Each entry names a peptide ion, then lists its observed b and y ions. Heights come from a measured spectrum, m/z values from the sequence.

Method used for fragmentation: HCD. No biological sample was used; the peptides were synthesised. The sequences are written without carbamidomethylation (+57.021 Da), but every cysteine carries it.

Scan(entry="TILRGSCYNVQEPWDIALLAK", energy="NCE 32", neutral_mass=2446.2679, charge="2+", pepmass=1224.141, mz=np.array([1932.927, 1819.843, 1704.816, 1518.737, 1496.811, 1421.684, 1292.642, 1283.699, 1164.583, 1155.641, 1115.570, 1065.515, 1059.028, 1026.598, 1002.486, 966.967, 951.472, 910.425, 852.912, 830.441, 788.408, 759.872, 743.466, 711.346, 646.824, 628.439, 582.795, 515.355, 484.324, 444.318, 331.234, 218.150, 215.139, 147.113]), intensity=np.array([2, 22, 4, 1, 2, 100, 31, 2, 31, 3, 2, 17, 3, 17, 14, 10, 7, 15, 5, 1, 5, 2, 4, 11, 3, 16, 4, 17, 5, 21, 22, 23, 2, 11]), annotation=["b16", "b15", "b14", "b13", "y13", "b12", "b11", "y11", "b10", "y10", "b19²⁺", "b9", "b18²⁺", "y9", "b17²⁺", "b16²⁺", "b8", "b15²⁺", "b14²⁺", "y14²⁺", "b7", "b13²⁺", "y7", "b12²⁺", "b11²⁺", "y6", "b10²⁺", "y5", "b4", "y4", "y3", "y2", "b2", "y1"])

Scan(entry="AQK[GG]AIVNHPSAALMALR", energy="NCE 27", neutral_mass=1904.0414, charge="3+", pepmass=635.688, mz=np.array([1066.583, 976.532, 929.524, 853.480, 839.473, 832.471, 745.439, 732.411, 725.430, 696.893, 674.402, 640.351, 626.362, 616.331, 603.365, 590.816, 533.795, 513.278, 490.281, 488.770, 465.265, 442.241, 200.103, 175.119]), intensity=np.array([8, 8, 79, 94, 5, 17, 10, 100, 4, 36, 6, 27, 11, 4, 4, 15, 12, 7, 4, 8, 42, 30, 23, 9]), annotation=["y10", "b8", "y9", "y15²⁺", "b7", "y8", "y7", "y14²⁺", "b6", "y13²⁺", "y6", "y12²⁺", "b5", "b11²⁺", "y5", "y11²⁺", "y10²⁺", "b4", "y4", "b8²⁺", "y9²⁺", "b3", "b2", "y1"])

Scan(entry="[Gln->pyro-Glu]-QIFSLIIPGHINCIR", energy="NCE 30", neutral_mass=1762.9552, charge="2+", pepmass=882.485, mz=np.array([1305.746, 1192.662, 1079.578, 966.494, 869.441, 812.420, 798.476, 696.893, 685.392, 675.361, 653.377, 596.835, 572.308, 562.277, 540.293, 483.751, 459.224, 372.192, 175.119]), intensity=np.array([1, 10, 22, 100, 4, 2, 2, 1, 21, 3, 1, 1, 30, 3, 9, 20, 16, 7, 2]), annotation=["y11", "y10", "y9", "y8", "y7", "y6", "b7", "y12²⁺", "b6", "y5", "y11²⁺", "y10²⁺", "b5", "y4", "y9²⁺", "y8²⁺", "b4", "b3", "y1"])

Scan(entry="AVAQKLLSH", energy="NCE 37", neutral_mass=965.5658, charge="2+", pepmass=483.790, mz=np.array([895.536, 811.504, 796.468, 725.430, 724.472, 611.388, 597.372, 498.303, 469.277, 448.272, 398.737, 363.219, 356.193, 299.190, 243.109, 242.150, 171.113, 156.077]), intensity=np.array([1, 1, 50, 11, 3, 10, 49, 1, 37, 9, 30, 5, 33, 1, 61, 12, 79, 100]), annotation=["y8", "b8", "y7", "y6", "b7", "b6", "y5", "b5", "y4", "y8²⁺", "y7²⁺", "y6²⁺", "y3", "y5²⁺", "y2", "b3", "b2", "y1"])

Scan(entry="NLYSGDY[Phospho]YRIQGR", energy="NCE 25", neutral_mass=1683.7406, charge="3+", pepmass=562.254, mz=np.array([785.856, 729.314, 647.782, 604.266, 575.756, 518.242, 391.198, 228.134]), intensity=np.array([2, 100, 55, 16, 2, 4, 7, 14]), annotation=["y12²⁺", "y11²⁺", "y10²⁺", "y9²⁺", "y8²⁺", "y7²⁺", "b3", "b2"])

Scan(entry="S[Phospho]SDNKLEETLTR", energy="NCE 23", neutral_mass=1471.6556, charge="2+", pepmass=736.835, mz=np.array([1103.605, 1084.419, 989.563, 983.372, 861.468, 854.329, 748.384, 725.287, 653.336, 619.341, 612.203, 609.820, 552.306, 495.285, 490.298, 484.108, 389.251, 276.167, 175.119]), intensity=np.array([10, 4, 14, 7, 68, 5, 48, 7, 72, 20, 4, 30, 100, 4, 18, 4, 7, 11, 8]), annotation=["y9", "b9", "y8", "b8", "y7", "b7", "y6", "b6", "y11²⁺", "y5", "b5", "y10²⁺", "y9²⁺", "y8²⁺", "y4", "b4", "y3", "y2", "y1"])